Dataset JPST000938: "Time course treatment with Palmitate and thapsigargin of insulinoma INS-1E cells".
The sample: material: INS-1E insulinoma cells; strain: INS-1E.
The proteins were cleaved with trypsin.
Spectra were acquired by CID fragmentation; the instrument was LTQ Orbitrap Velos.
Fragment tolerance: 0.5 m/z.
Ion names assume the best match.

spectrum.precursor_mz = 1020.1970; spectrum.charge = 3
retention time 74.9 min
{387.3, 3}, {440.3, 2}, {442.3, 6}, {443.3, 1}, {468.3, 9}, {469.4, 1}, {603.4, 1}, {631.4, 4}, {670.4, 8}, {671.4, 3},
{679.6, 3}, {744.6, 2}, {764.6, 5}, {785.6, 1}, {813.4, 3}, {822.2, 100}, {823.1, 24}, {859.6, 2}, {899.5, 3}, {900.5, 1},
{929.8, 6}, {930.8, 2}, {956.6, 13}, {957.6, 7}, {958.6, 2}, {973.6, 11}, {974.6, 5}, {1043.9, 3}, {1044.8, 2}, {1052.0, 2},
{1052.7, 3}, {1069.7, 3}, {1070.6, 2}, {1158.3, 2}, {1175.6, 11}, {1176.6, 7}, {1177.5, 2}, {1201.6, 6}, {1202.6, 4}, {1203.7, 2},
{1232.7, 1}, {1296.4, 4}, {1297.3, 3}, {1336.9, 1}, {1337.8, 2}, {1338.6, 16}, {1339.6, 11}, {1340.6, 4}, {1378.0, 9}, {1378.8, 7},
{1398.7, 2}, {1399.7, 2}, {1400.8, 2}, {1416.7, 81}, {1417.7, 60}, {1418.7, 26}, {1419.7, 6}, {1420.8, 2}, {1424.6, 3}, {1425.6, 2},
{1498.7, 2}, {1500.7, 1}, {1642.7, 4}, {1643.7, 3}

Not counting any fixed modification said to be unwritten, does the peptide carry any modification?
Yes, record an iTRAQ 8-plex tag on the N-terminus.

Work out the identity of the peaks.
387.3	y3+ +VLR
956.6	y8+
1069.7	y9+ +L
1232.7	y10+ +Y
1416.7	y12+ +PS
1296.4	y22++
468.3	b1+ +(itraq8)-Y
631.4	b2+ +Y
744.6	b3+ +L
973.6	b5+ +ND
1201.6	b7+ +LD
679.6	b8++ +R
764.6	b10++ +VA
822.2	b11++ +D
1052.0	b15++
670.4	b8-H2O++
469.4	b1+ isotope
957.6	y8+ isotope
974.6	b5+ isotope
1070.6	y9+ isotope
1202.6	b7+ isotope
1417.7	y12+ isotope

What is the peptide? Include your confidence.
{"(itraq8)-YYLNDLDRVADPSYLPTQQDVLR": 0.99}

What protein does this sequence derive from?
Guanine nucleotide-binding protein G(q) subunit alpha (Gnaq, P82471, Rattus norvegicus), residues 159 to 181; it is shared, with other genes numbering 1.

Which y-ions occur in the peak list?
y3, y8, y9, y10, y12 and y22.

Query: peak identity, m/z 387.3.
At m/z 387.3: y3+, corresponding to the last 3 residues (VLR), charge 1+.

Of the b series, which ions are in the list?
b1, b2, b3, b5, b7, b8, b10, b11 and b15.